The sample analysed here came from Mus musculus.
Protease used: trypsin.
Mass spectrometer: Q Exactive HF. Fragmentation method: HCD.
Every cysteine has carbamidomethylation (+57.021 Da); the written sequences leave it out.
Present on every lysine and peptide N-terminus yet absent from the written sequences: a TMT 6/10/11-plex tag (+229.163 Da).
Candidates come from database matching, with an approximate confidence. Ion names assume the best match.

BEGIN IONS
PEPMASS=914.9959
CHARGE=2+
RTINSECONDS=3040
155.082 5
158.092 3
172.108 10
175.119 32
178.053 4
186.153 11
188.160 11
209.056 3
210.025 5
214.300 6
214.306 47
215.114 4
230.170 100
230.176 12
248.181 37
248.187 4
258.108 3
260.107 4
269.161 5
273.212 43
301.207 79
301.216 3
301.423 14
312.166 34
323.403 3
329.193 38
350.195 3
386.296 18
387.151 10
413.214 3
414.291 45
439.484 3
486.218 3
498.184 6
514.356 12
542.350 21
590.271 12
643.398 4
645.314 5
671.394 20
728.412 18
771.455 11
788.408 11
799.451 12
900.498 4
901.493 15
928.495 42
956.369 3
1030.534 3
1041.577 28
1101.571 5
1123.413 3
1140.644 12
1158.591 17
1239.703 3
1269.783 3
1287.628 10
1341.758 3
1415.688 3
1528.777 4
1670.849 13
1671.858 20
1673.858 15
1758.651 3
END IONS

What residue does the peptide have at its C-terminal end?
That is arginine (R).

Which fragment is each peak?
175.119 [y1 +R], 329.193 [y3 +PG], 590.271 [y5 +CT], 788.408 [y7 +VV], 901.493 [y8 +I], 1030.534 [y9 +E], 1101.571 [y10 +A], 1158.591 [y11 +G], 1287.628 [y12 +E], 1415.688 [y13 +Q], 1528.777 [y14 +L], 301.207 [b1 +A], 414.291 [b2 +L], 542.350 [b3 +Q], 671.394 [b4 +E], 728.412 [b5 +G], 799.451 [b6 +A], 928.495 [b7 +E], 1041.577 [b8 +I], 1140.644 [b9 +V], 1239.703 [b10 +V], 158.092 [y1-NH3], 215.114 [y2-NH3], 312.166 [y3-NH3], 413.214 [y4-NH3], 273.212 [a1], 386.296 [a2], 514.356 [a3], 643.398 [a4], 771.455 [a6], 900.498 [a7], 155.082 [internal PG], 258.108 [internal QE], 260.107 [internal VC], 387.151 [internal EGAE], 230.170 [whole tag]

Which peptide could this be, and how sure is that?
* ALQEGAEIVVCTPGR | very strong, 99%

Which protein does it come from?
ATP-dependent RNA helicase DDX42 (Ddx42, Q810A7), residues 372 to 386.

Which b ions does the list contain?
b1, b2, b3, b4, b5, b6, b7, b8, b9 and b10.

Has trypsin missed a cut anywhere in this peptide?
No missed sites.

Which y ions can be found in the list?
y1, y3, y5, y7, y8, y9, y10, y11, y12, y13 and y14.